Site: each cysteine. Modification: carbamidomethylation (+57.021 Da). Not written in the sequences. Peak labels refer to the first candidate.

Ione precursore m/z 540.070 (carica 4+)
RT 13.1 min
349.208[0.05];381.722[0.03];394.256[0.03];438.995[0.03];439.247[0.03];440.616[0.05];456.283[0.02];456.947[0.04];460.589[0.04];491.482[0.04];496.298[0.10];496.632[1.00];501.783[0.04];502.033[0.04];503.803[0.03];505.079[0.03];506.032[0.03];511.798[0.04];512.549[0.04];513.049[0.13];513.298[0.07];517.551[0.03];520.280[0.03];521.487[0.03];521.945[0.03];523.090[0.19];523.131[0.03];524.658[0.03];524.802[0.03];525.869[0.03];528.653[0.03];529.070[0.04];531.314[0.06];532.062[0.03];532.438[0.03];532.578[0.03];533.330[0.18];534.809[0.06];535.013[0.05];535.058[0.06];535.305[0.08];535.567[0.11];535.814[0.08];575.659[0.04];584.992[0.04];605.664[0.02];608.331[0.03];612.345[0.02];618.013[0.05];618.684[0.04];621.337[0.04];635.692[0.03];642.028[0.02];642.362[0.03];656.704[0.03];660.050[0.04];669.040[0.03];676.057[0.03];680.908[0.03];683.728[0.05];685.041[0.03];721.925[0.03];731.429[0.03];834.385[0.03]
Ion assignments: b7^2 at 349.208, b14^3 at 456.947, parent-H2O^4 at 535.567, b11^2 at 535.814, b21^3 at 676.057, y15-H2O^2 at 721.925
Suggested sequence: [Acetyl]-AGRGKGKTSGKKAVSRSAKAGL
Match confidence: 0.55
Observed mass: 2156.251 Da

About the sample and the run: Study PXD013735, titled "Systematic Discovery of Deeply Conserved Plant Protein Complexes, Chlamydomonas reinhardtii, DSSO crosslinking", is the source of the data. Origin (species): Chlamydomonas reinhardtii. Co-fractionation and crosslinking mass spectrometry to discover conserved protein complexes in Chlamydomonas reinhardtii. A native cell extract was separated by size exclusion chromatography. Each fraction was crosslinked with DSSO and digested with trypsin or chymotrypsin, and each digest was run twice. Sample details: run type: fraction series; strain: UTEX 90; material: whole-cell native extract; treatment: DSSO crosslinking (0.5 mM, 1 hour); extract: size exclusion chromatography fraction of native extract; fraction: SEC fraction 6. Proteins were cut into peptides with chymotrypsin. Setup: Orbitrap Fusion Lumos, CID.